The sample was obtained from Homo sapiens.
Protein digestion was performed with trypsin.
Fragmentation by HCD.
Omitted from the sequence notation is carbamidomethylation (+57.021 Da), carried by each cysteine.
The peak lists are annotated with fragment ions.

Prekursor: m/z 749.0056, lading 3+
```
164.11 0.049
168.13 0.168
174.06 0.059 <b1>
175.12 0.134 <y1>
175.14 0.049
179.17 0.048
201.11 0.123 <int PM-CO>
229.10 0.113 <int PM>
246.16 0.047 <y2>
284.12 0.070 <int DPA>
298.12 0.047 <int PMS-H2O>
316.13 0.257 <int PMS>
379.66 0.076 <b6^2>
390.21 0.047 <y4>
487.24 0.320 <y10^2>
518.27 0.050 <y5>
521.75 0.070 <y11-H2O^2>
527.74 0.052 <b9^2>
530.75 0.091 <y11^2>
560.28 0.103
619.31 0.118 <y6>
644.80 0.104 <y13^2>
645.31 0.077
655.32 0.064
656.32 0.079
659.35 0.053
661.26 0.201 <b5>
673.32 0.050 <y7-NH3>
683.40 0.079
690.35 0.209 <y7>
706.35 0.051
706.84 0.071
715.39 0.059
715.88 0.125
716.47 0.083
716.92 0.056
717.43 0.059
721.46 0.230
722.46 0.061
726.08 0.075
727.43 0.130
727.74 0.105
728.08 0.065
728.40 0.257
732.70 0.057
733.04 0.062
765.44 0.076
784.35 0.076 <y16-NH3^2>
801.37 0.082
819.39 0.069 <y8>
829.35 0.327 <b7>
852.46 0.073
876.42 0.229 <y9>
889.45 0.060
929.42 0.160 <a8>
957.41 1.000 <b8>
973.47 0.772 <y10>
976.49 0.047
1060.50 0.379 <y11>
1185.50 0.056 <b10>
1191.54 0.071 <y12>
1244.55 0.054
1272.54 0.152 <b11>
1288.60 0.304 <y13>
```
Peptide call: [Acetyl]-MESRDPAQPMSPGEATQSGAR, probability 99%
PTMs: acetylation on the N-terminus
Calculated mass: 2243.9899 Da
From protein: Myb-binding protein 1A (MYBBP1A, Q9BQG0)
Position in protein: 1-21
Organism: Homo sapiens
Measured neutral mass: 2243.995 Da
Stretches of unproven order: E2-D5, S18-G19